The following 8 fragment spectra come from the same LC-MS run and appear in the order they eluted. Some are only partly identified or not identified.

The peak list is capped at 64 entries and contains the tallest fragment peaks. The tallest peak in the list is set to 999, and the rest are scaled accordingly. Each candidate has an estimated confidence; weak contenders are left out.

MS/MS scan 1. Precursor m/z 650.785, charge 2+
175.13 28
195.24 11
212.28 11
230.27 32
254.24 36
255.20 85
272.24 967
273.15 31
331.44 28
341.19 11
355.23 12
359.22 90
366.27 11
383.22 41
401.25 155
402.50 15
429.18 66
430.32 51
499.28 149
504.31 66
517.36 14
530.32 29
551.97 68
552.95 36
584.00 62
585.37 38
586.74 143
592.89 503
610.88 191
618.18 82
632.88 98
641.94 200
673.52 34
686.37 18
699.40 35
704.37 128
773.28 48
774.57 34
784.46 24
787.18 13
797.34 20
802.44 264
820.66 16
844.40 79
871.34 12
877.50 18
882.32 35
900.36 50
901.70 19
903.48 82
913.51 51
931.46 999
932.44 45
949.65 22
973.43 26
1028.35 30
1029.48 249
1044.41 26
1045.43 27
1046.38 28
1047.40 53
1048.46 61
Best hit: [TMT6plex]-EAS[Phospho]SSEEPR (0.50) / [TMT6plex]-EASS[Phospho]SEEPR (0.30) / [TMT6plex]-EASSS[Phospho]EEPR (0.15)
Too few site-determining ions to place the modification firmly.
Taxon: Homo sapiens | Observed mass: 1299.555 Da
Annotated peaks, taking the likeliest candidate:
175.13 28 y1
195.24 11 unassigned
212.28 11 unassigned
230.27 32 unassigned
254.24 36 y2-H2O
255.20 85 y2-NH3
272.24 967 y2
273.15 31 unassigned
331.44 28 unassigned
341.19 11 unassigned
355.23 12 unassigned
359.22 90 b1
366.27 11 unassigned
383.22 41 y3-H2O
401.25 155 y3
402.50 15 unassigned
429.18 66 unassigned
430.32 51 b2
499.28 149 b3-H3PO4
504.31 66 unassigned
517.36 14 unassigned
530.32 29 y4
551.97 68 unassigned
552.95 36 unassigned
584.00 62 unassigned
585.37 38 unassigned
586.74 143 unassigned
592.89 503 unassigned
610.88 191 unassigned
618.18 82 unassigned
632.88 98 unassigned
641.94 200 parent-H2O 2+
673.52 34 b5-H3PO4
686.37 18 y6-H2O
699.40 35 unassigned
704.37 128 y6
773.28 48 y7-H3PO4
774.57 34 unassigned
784.46 24 unassigned
787.18 13 unassigned
797.34 20 unassigned
802.44 264 b6-H3PO4
820.66 16 unassigned
844.40 79 y8-H3PO4
871.34 12 unassigned
877.50 18 unassigned
882.32 35 b6-H2O
900.36 50 b6
901.70 19 unassigned
903.48 82 unassigned
913.51 51 unassigned
931.46 999 b7-H3PO4
932.44 45 b7-H3PO4 isotope
949.65 22 unassigned
973.43 26 unassigned
1028.35 30 unassigned
1029.48 249 b7
1044.41 26 unassigned
1045.43 27 unassigned
1046.38 28 unassigned
1047.40 53 unassigned
1048.46 61 unassigned

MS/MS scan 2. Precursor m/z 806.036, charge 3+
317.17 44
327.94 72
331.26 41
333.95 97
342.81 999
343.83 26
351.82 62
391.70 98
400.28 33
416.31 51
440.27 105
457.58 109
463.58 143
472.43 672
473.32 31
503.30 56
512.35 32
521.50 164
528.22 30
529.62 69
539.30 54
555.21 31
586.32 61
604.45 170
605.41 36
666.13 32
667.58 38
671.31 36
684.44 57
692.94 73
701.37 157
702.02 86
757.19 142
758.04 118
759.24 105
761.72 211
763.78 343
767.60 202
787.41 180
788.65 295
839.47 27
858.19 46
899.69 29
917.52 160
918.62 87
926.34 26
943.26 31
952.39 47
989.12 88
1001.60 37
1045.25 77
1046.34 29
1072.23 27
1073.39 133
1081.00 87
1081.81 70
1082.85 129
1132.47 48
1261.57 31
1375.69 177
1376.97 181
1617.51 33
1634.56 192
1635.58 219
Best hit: [TMT6plex]-SVSTPSEAGSQDSGDGAVGS[Phospho]RR (0.95)
Modifications: a TMT 6/10/11-plex tag on the N-terminus and phosphorylation on S20 | Calculated mass: 2415.0866 Da | Share of listed intensity explained: 53% | Bonds covered: 13 of 21 | Taxon: Homo sapiens | Observed mass: 2415.086 Da
Annotated peaks:
317.17 44 b1
327.94 72 y5 2+
331.26 41 y2
333.95 97 unassigned
342.81 999 y7-H3PO4 2+
343.83 26 unassigned
351.82 62 unassigned
391.70 98 y7 2+
400.28 33 unassigned
416.31 51 b2
440.27 105 unassigned
457.58 109 unassigned
463.58 143 unassigned
472.43 672 y10-H3PO4 2+
473.32 31 unassigned
503.30 56 b3
512.35 32 unassigned
521.50 164 y10 2+
528.22 30 unassigned
529.62 69 unassigned
539.30 54 unassigned
555.21 31 y4
586.32 61 b4-H2O
604.45 170 b4
605.41 36 b4 isotope
666.13 32 y14-H3PO4 2+
667.58 38 unassigned
671.31 36 unassigned
684.44 57 y7-H3PO4
692.94 73 unassigned
701.37 157 b5
702.02 86 unassigned
757.19 142 unassigned
758.04 118 unassigned
759.24 105 unassigned
761.72 211 unassigned
763.78 343 unassigned
767.60 202 unassigned
787.41 180 unassigned
788.65 295 b6
839.47 27 unassigned
858.19 46 unassigned
899.69 29 unassigned
917.52 160 b7
918.62 87 b7 isotope
926.34 26 unassigned
943.26 31 unassigned
952.39 47 unassigned
989.12 88 unassigned
1001.60 37 unassigned
1045.25 77 unassigned
1046.34 29 unassigned
1072.23 27 unassigned
1073.39 133 unassigned
1081.00 87 unassigned
1081.81 70 unassigned
1082.85 129 unassigned
1132.47 48 b10
1261.57 31 unassigned
1375.69 177 b12
1376.97 181 unassigned
1617.51 33 unassigned
1634.56 192 b15
1635.58 219 b15 isotope

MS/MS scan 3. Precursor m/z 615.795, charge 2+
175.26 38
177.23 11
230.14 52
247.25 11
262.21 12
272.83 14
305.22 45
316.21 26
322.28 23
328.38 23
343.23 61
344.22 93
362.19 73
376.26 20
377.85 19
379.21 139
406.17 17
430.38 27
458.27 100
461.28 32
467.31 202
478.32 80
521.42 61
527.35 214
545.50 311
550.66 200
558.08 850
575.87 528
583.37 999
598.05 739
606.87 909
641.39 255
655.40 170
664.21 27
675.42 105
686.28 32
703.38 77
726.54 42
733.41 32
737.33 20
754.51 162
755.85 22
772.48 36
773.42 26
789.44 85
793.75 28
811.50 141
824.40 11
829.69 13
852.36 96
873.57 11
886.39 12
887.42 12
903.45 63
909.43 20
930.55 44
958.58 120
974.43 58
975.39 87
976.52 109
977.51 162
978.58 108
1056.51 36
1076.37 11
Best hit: [TMT6plex]-NNS[Phospho]QVGFR (0.99)
Modifications: a TMT 6/10/11-plex tag on the N-terminus and phosphorylation on S3 | Calculated mass: 1229.5757 Da | Share of listed intensity explained: 33% | Bonds covered: 6 of 7 | Taxon: Homo sapiens | Observed mass: 1229.575 Da
Annotated peaks:
175.26 38 y1
177.23 11 unassigned
230.14 52 unassigned
247.25 11 unassigned
262.21 12 unassigned
272.83 14 unassigned
305.22 45 y2-NH3
316.21 26 a1
322.28 23 y2
328.38 23 unassigned
343.23 61 unassigned
344.22 93 b1
362.19 73 y3-NH3
376.26 20 unassigned
377.85 19 unassigned
379.21 139 y3
406.17 17 unassigned
430.38 27 a2
458.27 100 b2
461.28 32 y4-NH3
467.31 202 unassigned
478.32 80 y4
521.42 61 unassigned
527.35 214 b3-H3PO4
545.50 311 unassigned
550.66 200 unassigned
558.08 850 unassigned
575.87 528 unassigned
583.37 999 unassigned
598.05 739 unassigned
606.87 909 parent-H2O 2+
641.39 255 unassigned
655.40 170 b4-H3PO4
664.21 27 unassigned
675.42 105 y6-H3PO4
686.28 32 unassigned
703.38 77 unassigned
726.54 42 unassigned
733.41 32 unassigned
737.33 20 unassigned
754.51 162 b5-H3PO4
755.85 22 unassigned
772.48 36 unassigned
773.42 26 unassigned
789.44 85 y7-H3PO4
793.75 28 unassigned
811.50 141 b6-H3PO4
824.40 11 unassigned
829.69 13 unassigned
852.36 96 b5
873.57 11 unassigned
886.39 12 unassigned
887.42 12 unassigned
903.45 63 unassigned
909.43 20 b6
930.55 44 unassigned
958.58 120 b7-H3PO4
974.43 58 unassigned
975.39 87 unassigned
976.52 109 unassigned
977.51 162 unassigned
978.58 108 unassigned
1056.51 36 b7
1076.37 11 unassigned

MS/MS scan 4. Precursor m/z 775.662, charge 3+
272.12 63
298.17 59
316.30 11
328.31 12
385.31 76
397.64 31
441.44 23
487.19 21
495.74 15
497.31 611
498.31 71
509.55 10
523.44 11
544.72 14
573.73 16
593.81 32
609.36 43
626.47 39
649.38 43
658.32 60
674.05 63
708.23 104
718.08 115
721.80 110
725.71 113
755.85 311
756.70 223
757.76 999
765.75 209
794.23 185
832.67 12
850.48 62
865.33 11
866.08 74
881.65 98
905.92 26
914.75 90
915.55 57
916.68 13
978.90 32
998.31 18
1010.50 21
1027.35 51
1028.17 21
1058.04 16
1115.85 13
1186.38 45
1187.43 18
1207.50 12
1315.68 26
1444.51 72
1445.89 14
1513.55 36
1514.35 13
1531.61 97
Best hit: [TMT6plex]-AADSSDS[Phospho]DGAEESPAEPGAPR (0.45) / [TMT6plex]-AADSS[Phospho]DSDGAEESPAEPGAPR (0.25) / [TMT6plex]-AADS[Phospho]SDSDGAEESPAEPGAPR (0.25)
Too few site-determining ions to place the modification firmly.
Taxon: Homo sapiens | Observed mass: 2323.964 Da
Annotated peaks, taking the likeliest candidate:
272.12 63 y2
298.17 59 unassigned
316.30 11 unassigned
328.31 12 unassigned
385.31 76 unassigned
397.64 31 y8 2+
441.44 23 y9 2+
487.19 21 b3
495.74 15 unassigned
497.31 611 y5
498.31 71 y5 isotope
509.55 10 unassigned
523.44 11 unassigned
544.72 14 unassigned
573.73 16 unassigned
593.81 32 b10 2+
609.36 43 unassigned
626.47 39 unassigned
649.38 43 b11-H2O 2+
658.32 60 b11 2+
674.05 63 b12-H3PO4 2+
708.23 104 unassigned
718.08 115 unassigned
721.80 110 unassigned
725.71 113 unassigned
755.85 311 unassigned
756.70 223 unassigned
757.76 999 b13-H2O 2+
765.75 209 b14-H3PO4 2+
794.23 185 y8
832.67 12 unassigned
850.48 62 b15 2+
865.33 11 unassigned
866.08 74 b16-H3PO4 2+
881.65 98 unassigned
905.92 26 b16-H2O 2+
914.75 90 b16 2+ or b17-H3PO4 2+
915.55 57 unassigned
916.68 13 unassigned
978.90 32 b19-H3PO4 2+
998.31 18 unassigned
1010.50 21 y10
1027.35 51 unassigned
1028.17 21 unassigned
1058.04 16 unassigned
1115.85 13 unassigned
1186.38 45 b10
1187.43 18 b10 isotope
1207.50 12 unassigned
1315.68 26 unassigned
1444.51 72 b12
1445.89 14 unassigned
1513.55 36 b13-H2O
1514.35 13 b13-H2O isotope
1531.61 97 b13 or y15-H2O

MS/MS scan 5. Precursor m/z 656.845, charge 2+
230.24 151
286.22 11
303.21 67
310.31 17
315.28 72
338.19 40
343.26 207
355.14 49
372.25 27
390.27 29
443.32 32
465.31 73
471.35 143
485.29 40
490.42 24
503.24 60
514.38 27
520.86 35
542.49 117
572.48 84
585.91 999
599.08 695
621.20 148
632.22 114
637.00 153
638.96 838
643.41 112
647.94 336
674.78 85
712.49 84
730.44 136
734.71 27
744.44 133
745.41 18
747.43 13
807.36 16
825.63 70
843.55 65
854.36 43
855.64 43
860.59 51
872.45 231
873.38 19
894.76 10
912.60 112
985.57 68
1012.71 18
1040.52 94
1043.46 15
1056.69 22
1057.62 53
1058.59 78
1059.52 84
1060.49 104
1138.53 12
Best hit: [TMT6plex]-LQATSIS[Phospho]QR (0.95) / [TMT6plex]-LQATS[Phospho]ISQR (0.05)
Too few site-determining ions to place the modification firmly.
Modifications: a TMT 6/10/11-plex tag on the N-terminus and phosphorylation on S7 | Calculated mass: 1311.6751 Da | Share of listed intensity explained: 34% | Bonds covered: 8 of 8 | Taxon: Homo sapiens | Observed mass: 1311.675 Da
Annotated peaks, taking the likeliest candidate:
230.24 151 unassigned
286.22 11 unassigned
303.21 67 y2
310.31 17 unassigned
315.28 72 a1
338.19 40 unassigned
343.26 207 b1
355.14 49 unassigned
372.25 27 y3-H3PO4
390.27 29 unassigned
443.32 32 a2
465.31 73 unassigned
471.35 143 b2
485.29 40 y4-H3PO4
490.42 24 unassigned
503.24 60 unassigned
514.38 27 a3
520.86 35 unassigned
542.49 117 b3
572.48 84 unassigned
585.91 999 unassigned
599.08 695 unassigned
621.20 148 unassigned
632.22 114 unassigned
637.00 153 unassigned
638.96 838 unassigned
643.41 112 b4
647.94 336 parent-H2O 2+
674.78 85 unassigned
712.49 84 b5-H2O
730.44 136 b5
734.71 27 unassigned
744.44 133 y7-H3PO4
745.41 18 y7-H3PO4 isotope
747.43 13 unassigned
807.36 16 unassigned
825.63 70 b6-H2O
843.55 65 b6
854.36 43 unassigned
855.64 43 unassigned
860.59 51 unassigned
872.45 231 y8-H3PO4
873.38 19 y8-H3PO4 isotope
894.76 10 unassigned
912.60 112 b7-H3PO4
985.57 68 unassigned
1012.71 18 unassigned
1040.52 94 b8-H3PO4
1043.46 15 unassigned
1056.69 22 unassigned
1057.62 53 unassigned
1058.59 78 unassigned
1059.52 84 unassigned
1060.49 104 unassigned
1138.53 12 b8

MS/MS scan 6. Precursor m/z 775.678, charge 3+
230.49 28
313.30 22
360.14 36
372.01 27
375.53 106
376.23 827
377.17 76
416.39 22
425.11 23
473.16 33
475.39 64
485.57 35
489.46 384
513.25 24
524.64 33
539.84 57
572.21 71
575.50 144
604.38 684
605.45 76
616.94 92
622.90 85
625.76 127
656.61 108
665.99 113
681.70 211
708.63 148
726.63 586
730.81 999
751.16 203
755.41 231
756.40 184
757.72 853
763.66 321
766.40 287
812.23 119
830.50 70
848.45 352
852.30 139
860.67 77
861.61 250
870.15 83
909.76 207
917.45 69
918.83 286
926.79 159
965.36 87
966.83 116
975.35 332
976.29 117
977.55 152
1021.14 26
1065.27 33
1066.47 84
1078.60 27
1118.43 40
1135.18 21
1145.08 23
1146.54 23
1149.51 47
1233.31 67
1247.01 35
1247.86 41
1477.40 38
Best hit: [TMT6plex]-GSTES[Phospho]C[Carbamidomethyl]NTTTEDEDLK[TMT6plex] (0.30) / [TMT6plex]-GSTESC[Carbamidomethyl]NT[Phospho]TTEDEDLK[TMT6plex] (0.25) / [TMT6plex]-GS[Phospho]TESC[Carbamidomethyl]NTTTEDEDLK[TMT6plex] (0.20) / [TMT6plex]-GSTESC[Carbamidomethyl]NTT[Phospho]TEDEDLK[TMT6plex] (0.15)
Too few site-determining ions to place the modification firmly.
Taxon: Homo sapiens | Observed mass: 2324.012 Da
Annotated peaks, taking the likeliest candidate:
230.49 28 unassigned
313.30 22 unassigned
360.14 36 unassigned
372.01 27 unassigned
375.53 106 unassigned
376.23 827 y1
377.17 76 y1 isotope
416.39 22 unassigned
425.11 23 unassigned
473.16 33 unassigned
475.39 64 b3
485.57 35 unassigned
489.46 384 y2
513.25 24 unassigned
524.64 33 b8-H3PO4 2+
539.84 57 y7 2+
572.21 71 unassigned
575.50 144 b9-H3PO4 2+
604.38 684 y3 or b4
605.45 76 unassigned
616.94 92 unassigned
622.90 85 unassigned
625.76 127 b10-H3PO4 2+
656.61 108 unassigned
665.99 113 b10-H2O 2+
681.70 211 unassigned
708.63 148 unassigned
726.63 586 unassigned
730.81 999 unassigned
751.16 203 unassigned
755.41 231 unassigned
756.40 184 unassigned
757.72 853 unassigned
763.66 321 unassigned
766.40 287 unassigned
812.23 119 b13-H3PO4 2+ or y12-H3PO4 2+
830.50 70 y5-H2O
848.45 352 y5
852.30 139 b13-H2O 2+ or y12-H2O 2+
860.67 77 unassigned
861.61 250 y12 2+ or b13 2+
870.15 83 b14-H3PO4 2+
909.76 207 b14-H2O 2+
917.45 69 unassigned
918.83 286 b14 2+
926.79 159 b15-H3PO4 2+
965.36 87 unassigned
966.83 116 unassigned
975.35 332 b15 2+
976.29 117 unassigned
977.55 152 y6
1021.14 26 unassigned
1065.27 33 unassigned
1066.47 84 unassigned
1078.60 27 y7
1118.43 40 unassigned
1135.18 21 unassigned
1145.08 23 unassigned
1146.54 23 b8
1149.51 47 b9-H3PO4
1233.31 67 unassigned
1247.01 35 unassigned
1247.86 41 unassigned
1477.40 38 unassigned

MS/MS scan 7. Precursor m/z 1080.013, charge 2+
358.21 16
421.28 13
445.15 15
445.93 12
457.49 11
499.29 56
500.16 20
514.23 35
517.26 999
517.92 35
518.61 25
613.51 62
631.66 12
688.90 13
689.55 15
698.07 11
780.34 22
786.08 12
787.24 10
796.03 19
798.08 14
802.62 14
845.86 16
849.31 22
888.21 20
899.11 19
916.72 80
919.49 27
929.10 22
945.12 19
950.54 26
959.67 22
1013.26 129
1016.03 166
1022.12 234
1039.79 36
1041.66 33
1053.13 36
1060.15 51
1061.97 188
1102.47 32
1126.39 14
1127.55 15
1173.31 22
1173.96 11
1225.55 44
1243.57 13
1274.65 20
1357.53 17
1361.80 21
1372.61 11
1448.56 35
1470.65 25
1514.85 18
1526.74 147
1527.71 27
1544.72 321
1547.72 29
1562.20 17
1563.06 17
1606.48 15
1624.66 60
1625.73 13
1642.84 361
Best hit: [TMT6plex]-QSS[Phospho]VSSTASVNLGDPGSTR (0.80) / [TMT6plex]-QS[Phospho]SVSSTASVNLGDPGSTR (0.15)
Too few site-determining ions to place the modification firmly.
Taxon: Homo sapiens | Observed mass: 2158.011 Da
Annotated peaks, taking the likeliest candidate:
358.21 16 unassigned
421.28 13 unassigned
445.15 15 unassigned
445.93 12 unassigned
457.49 11 unassigned
499.29 56 unassigned
500.16 20 unassigned
514.23 35 b3-H3PO4
517.26 999 y5
517.92 35 unassigned
518.61 25 unassigned
613.51 62 b4-H3PO4
631.66 12 unassigned
688.90 13 unassigned
689.55 15 unassigned
698.07 11 unassigned
780.34 22 b5-H2O
786.08 12 unassigned
787.24 10 unassigned
796.03 19 unassigned
798.08 14 unassigned
802.62 14 unassigned
845.86 16 unassigned
849.31 22 unassigned
888.21 20 b7-H3PO4
899.11 19 unassigned
916.72 80 unassigned
919.49 27 unassigned
929.10 22 unassigned
945.12 19 unassigned
950.54 26 unassigned
959.67 22 b8-H3PO4
1013.26 129 unassigned
1016.03 166 unassigned
1022.12 234 unassigned
1039.79 36 unassigned
1041.66 33 unassigned
1053.13 36 unassigned
1060.15 51 unassigned
1061.97 188 unassigned
1102.47 32 y11
1126.39 14 unassigned
1127.55 15 unassigned
1173.31 22 unassigned
1173.96 11 unassigned
1225.55 44 b10-H2O
1243.57 13 unassigned
1274.65 20 y13
1357.53 17 unassigned
1361.80 21 y14
1372.61 11 unassigned
1448.56 35 y15
1470.65 25 b12
1514.85 18 unassigned
1526.74 147 unassigned
1527.71 27 unassigned
1544.72 321 b14-H3PO4
1547.72 29 y16
1562.20 17 unassigned
1563.06 17 unassigned
1606.48 15 unassigned
1624.66 60 b14-H2O
1625.73 13 unassigned
1642.84 361 b14

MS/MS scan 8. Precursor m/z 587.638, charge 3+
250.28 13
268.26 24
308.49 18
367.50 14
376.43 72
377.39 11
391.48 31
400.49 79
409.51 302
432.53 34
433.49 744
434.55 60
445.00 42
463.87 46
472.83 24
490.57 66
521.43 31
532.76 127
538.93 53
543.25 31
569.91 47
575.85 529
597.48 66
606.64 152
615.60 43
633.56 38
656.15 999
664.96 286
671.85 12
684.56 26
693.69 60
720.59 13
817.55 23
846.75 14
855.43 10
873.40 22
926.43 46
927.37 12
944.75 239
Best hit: [TMT6plex]-NNS[Phospho]FTAPSTVGK[TMT6plex] (0.98)
Modifications: a TMT 6/10/11-plex tag on the N-terminus, phosphorylation on S3 and a TMT 6/10/11-plex tag on K12 | Calculated mass: 1759.8912 Da | Share of listed intensity explained: 77% | Bonds covered: 7 of 11 | Taxon: Homo sapiens | Observed mass: 1759.892 Da
Annotated peaks:
250.28 13 unassigned
268.26 24 unassigned
308.49 18 unassigned
367.50 14 unassigned
376.43 72 y1
377.39 11 y1 isotope
391.48 31 unassigned
400.49 79 y6-H2O 2+
409.51 302 y6 2+
432.53 34 unassigned
433.49 744 y2
434.55 60 y2 isotope
445.00 42 y7 2+
463.87 46 b6-H2O 2+
472.83 24 unassigned
490.57 66 unassigned
521.43 31 b7 2+
532.76 127 y3
538.93 53 unassigned
543.25 31 unassigned
569.91 47 unassigned
575.85 529 unassigned
597.48 66 a3
606.64 152 b9-H2O 2+
615.60 43 unassigned
633.56 38 y4
656.15 999 b10-H2O 2+
664.96 286 b10 2+
671.85 12 unassigned
684.56 26 b11-H2O 2+
693.69 60 b11 2+
720.59 13 y5
817.55 23 y6
846.75 14 unassigned
855.43 10 unassigned
873.40 22 b5
926.43 46 unassigned
927.37 12 unassigned
944.75 239 b6

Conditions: The biological source of the sample is Homo sapiens. The study asks which protein expression and phosphorylation changes follow microtubule depolymerization by vincristine in G1-phase primary acute lymphoblastic leukemia cells. Elutriated G1 cells were treated with vehicle or vincristine for 12 h, with or without palbociclib pretreatment to block death induction, in biological triplicate and measured by TMT-multiplexed phosphoproteomics and total proteomics. Sample conditions: strain: ALL-5 primary acute lymphoblastic leukemia cells; material: cells (G1 phase, elutriated); health: acute lymphoblastic leukemia; medium: Iscove's Modified Dulbecco's Medium with supplements; extract: phosphopeptide enriched (TiO2 and Fe-NTA). The proteins underwent trypsin digestion. Which instrument? Orbitrap Fusion Lumos. Fragments were measured at unit resolution, so match them within 0.5 m/z.